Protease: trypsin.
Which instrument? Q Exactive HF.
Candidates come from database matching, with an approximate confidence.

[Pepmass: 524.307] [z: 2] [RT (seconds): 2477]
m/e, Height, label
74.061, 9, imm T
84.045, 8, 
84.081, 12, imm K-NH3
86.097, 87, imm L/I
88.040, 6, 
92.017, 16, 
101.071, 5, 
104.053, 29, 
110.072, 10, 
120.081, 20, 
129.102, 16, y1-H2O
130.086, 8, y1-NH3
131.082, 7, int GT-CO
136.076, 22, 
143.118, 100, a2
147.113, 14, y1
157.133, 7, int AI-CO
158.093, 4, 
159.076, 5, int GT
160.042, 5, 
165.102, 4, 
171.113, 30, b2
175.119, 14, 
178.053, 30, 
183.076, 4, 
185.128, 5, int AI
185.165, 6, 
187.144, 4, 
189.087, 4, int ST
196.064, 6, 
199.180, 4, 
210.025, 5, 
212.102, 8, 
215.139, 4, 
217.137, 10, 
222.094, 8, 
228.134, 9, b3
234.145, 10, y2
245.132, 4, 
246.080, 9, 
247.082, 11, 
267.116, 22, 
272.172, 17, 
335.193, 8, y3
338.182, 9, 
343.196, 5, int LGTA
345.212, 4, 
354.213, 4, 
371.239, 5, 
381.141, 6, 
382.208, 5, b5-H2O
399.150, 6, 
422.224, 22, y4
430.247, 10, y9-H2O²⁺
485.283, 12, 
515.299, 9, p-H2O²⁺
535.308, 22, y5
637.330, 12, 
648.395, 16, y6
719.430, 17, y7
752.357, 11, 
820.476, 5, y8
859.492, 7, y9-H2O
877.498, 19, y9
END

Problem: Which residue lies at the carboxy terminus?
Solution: Lysine, K.

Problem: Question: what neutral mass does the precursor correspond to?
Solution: Using (m/z − 1.00728) × 2, the mass is 1046.599 Da.

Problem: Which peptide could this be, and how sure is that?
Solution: GLGTAIISTSK - confident, 99%

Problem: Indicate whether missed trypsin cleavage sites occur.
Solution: No missed sites.

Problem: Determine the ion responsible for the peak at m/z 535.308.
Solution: It is y5 at m/z 535.308: the last 5 residues (ISTSK), charge 1+.

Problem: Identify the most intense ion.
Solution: The peak at m/z 143.118 is assigned to a2, which represents the first 2 residues (GL), charge 1+, minus CO.